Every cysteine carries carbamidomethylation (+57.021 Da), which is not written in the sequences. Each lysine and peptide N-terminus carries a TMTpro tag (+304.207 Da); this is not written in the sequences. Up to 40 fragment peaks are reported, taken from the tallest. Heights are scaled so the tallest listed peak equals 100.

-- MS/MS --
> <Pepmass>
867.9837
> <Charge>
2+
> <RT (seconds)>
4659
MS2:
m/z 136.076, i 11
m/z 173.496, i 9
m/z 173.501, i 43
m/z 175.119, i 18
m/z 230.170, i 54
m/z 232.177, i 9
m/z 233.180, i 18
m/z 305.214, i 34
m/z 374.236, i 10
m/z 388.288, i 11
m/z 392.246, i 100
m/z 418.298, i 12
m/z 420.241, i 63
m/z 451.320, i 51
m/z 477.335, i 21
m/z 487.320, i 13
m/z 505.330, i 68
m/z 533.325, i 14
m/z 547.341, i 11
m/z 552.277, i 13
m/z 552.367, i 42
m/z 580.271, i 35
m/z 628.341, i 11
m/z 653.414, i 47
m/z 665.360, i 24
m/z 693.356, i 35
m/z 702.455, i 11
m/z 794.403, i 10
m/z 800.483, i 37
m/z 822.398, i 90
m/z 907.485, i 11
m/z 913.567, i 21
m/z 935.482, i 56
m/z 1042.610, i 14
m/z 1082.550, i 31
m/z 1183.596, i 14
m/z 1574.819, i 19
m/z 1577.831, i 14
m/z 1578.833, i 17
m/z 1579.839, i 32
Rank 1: DCIELFTTK - 0.99
Mods: only the fixed ones; Chemical formula: C65[13C]14H129N13[15N]4O23S; Calculated monoisotopic mass: 1733.9519 Da; Precursor error: +0.5 ppm; Share of listed intensity explained: 63%; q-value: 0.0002; Source protein: Ubiquitin carboxyl-terminal hydrolase 15 (Usp15, Q9R085); Order not shown by the fragments: none
Fragment assignments: 305.21 is intact tag, 392.25 is a1, 420.24 is b1, 451.32 is y1, 552.28 is a2, 552.37 is y2, 580.27 is b2, 653.41 is y3, 665.36 is a3, 693.36 is b3, 794.40 is a4, 800.48 is y4, 822.40 is b4, 907.49 is a5, 913.57 is y5, 935.48 is b5, 1042.61 is y6, 1082.55 is b6, 1183.60 is b7

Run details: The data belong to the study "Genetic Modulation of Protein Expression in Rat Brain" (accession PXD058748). Organism of origin: Rattus norvegicus. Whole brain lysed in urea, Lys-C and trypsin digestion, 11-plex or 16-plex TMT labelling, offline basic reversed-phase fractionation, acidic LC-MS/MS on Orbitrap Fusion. Recorded for this sample: material: whole brain. Protein cleavage by trypsin. Run on Orbitrap Fusion, fragmented with HCD.